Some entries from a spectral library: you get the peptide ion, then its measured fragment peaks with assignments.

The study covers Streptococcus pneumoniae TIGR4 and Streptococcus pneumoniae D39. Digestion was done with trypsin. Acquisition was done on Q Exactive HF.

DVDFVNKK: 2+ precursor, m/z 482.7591
72.081 / 15 <imm. V>
84.072 / 7
88.040 / 2 <a1>
102.055 / 2
120.081 / 4 <imm. F>
127.087 / 7
129.102 / 13 <y1-18>
130.086 / 2 <y1-17>
142.086 / 6
147.113 / 5 <y1>
169.097 / 5
170.081 / 2
187.108 / 100 <a2>
195.076 / 1
203.103 / 1
209.092 / 2
213.086 / 1
215.102 / 15 <b2>
219.149 / 2
225.133 / 2
226.119 / 8
231.097 / 2
235.108 / 8 <int DF-28>
241.083 / 2
243.140 / 12
246.180 / 1
247.124 / 2
257.196 / 1 <y2-18>
263.103 / 9 <int DF>
275.207 / 7 <y2>
318.196 / 2 <y5^2+>
325.188 / 2
330.128 / 7 <b3>
342.214 / 1 <int VNK>
361.187 / 1 <int FVN>
362.172 / 4 <int VDF>
372.228 / 3 <y3-17>
373.226 / 1
375.712 / 3 <y6^2+>
389.251 / 9 <y3>
425.244 / 1 <y7^2+>
471.300 / 1
476.215 / 1 <int DFVN>
477.199 / 1 <b4>
488.319 / 6 <y4>
489.308 / 1
635.381 / 5 <y5>
733.388 / 2 <y6-17>
750.412 / 8 <y6>
Reliability: 0.99

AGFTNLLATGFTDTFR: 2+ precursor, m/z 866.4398
120.081 / 50 <imm. F>
175.119 / 17 <y1>
197.126 / 14
216.097 / 24 <int TN>
228.134 / 12 <int NL>
249.122 / 13 <int FT>
329.185 / 14
359.179 / 14
423.234 / 49 <y3>
456.186 / 12
587.280 / 14 <b6-17>
639.309 / 15 <y5>
672.387 / 11
786.383 / 13 <y6>
843.393 / 37 <y7>
944.441 / 50 <y8>
997.497 / 17
1015.492 / 100 <y9>
1128.563 / 81 <y10>
1241.663 / 15 <y11>
Reliability: 0.99